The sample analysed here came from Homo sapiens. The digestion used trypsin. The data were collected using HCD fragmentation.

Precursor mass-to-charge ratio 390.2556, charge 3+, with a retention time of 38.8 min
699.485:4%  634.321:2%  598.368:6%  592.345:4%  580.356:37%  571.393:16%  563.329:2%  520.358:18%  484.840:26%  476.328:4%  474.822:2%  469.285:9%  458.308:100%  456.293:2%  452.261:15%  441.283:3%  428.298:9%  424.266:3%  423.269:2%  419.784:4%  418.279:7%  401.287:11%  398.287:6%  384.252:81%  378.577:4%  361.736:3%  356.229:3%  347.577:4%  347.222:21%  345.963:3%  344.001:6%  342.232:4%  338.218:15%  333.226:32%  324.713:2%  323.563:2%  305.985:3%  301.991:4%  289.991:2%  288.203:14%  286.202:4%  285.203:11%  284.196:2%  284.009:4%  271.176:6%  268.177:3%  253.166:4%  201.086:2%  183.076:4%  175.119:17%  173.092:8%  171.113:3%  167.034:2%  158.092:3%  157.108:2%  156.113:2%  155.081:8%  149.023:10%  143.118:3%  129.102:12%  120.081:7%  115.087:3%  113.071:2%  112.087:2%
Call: EALRKLGLLR, 99%
Mods: none; Formula: C52H97N17O13; Precursor error: -0.2 ppm; Intensity explained: 72%; Protein match: Proline and serine-rich protein 2 (PROSER2, Q86WR7); Position in protein: 423-432; Taxon: Homo sapiens; Neutral mass: 1167.745 Da
Peaks accounted for: 175.119 (y1), 288.203 (y2), 401.287 (y3), 458.308 (y4), 571.393 (y5), 286.202 (y5++), 699.485 (y6), 428.298 (y7++), 484.840 (y8++), 323.563 (y8+++), 520.358 (y9++), 201.086 (b2), 598.368 (b5), 356.229 (b6++), 441.283 (b8++), 157.108 (y1-H2O), 158.092 (y1-NH3), 271.176 (y2-NH3), 419.784 (y7-NH3++), 476.328 (y8-NH3++), 183.076 (b2-H2O), 452.261 (b4-H2O), 580.356 (b5-H2O), 347.222 (b6-H2O++), 173.092 (a2), 384.252 (precursor-H2O+++), 143.118 (internal LG-CO), 171.113 (internal LG), 284.196 (internal LGL), 285.203 (internal RK), 398.287 (internal LRK), 112.087 (immonium R-NH3)